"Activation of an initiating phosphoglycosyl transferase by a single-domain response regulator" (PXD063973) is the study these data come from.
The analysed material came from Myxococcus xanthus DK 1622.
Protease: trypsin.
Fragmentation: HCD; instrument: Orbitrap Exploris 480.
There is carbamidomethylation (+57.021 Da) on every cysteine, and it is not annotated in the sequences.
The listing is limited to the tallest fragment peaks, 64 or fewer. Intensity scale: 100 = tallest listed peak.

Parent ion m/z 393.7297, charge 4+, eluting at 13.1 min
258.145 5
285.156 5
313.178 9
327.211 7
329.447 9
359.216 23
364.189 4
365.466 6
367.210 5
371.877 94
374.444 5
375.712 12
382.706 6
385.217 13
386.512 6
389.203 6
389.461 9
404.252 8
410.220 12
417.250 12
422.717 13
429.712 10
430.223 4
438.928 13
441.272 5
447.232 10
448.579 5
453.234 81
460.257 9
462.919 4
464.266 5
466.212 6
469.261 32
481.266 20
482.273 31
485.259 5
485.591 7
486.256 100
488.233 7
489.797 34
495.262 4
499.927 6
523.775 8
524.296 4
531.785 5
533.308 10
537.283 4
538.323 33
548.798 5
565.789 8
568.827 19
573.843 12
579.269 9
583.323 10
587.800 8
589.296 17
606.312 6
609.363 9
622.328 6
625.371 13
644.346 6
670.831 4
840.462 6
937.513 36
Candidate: SAVPAAPPVEKPRPR
Reliability: near certain
Mods: none
Formula: C70H118N22O19
Theoretical neutral mass: 1570.8944 Da
Precursor mass error: -3.0 ppm
Explained intensity: 17%
Bonds covered: 8 of 14
Protein's organism: Myxococcus xanthus
Termini: one end was not made by the enzyme
Residues the ladder does not order: S1-V3, V9-E10, P12-R15
Peak assignments:
- 327.211: y5²⁺
- 441.272: y7²⁺
- 489.797: y8²⁺
- 538.323: y9²⁺
- 359.216: y9³⁺
- 573.843: y10²⁺
- 609.363: y11²⁺
- 438.928: y12³⁺
- 329.447: y12⁴⁺
- 258.145: b3
- 524.296: b11²⁺